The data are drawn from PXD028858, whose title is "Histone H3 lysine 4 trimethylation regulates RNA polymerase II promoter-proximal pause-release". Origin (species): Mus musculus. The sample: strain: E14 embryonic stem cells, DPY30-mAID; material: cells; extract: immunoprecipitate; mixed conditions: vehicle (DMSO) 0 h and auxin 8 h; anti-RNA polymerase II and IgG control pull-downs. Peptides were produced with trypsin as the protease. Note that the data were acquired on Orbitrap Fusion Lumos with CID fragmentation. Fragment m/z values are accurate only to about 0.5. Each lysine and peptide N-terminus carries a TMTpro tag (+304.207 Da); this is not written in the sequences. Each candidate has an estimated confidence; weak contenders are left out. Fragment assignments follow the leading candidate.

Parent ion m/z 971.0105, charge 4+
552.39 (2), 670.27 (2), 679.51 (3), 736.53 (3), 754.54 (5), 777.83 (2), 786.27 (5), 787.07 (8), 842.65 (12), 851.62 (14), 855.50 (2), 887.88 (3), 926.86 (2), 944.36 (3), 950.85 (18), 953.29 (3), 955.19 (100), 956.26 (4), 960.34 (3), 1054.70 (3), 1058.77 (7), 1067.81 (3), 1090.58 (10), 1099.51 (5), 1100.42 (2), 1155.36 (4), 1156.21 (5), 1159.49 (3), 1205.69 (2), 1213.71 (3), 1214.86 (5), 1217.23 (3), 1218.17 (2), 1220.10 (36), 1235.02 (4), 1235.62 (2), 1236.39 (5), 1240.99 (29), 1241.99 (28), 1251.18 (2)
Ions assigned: none
Top hit: unknown
Precursor neutral mass: 3880.013 Da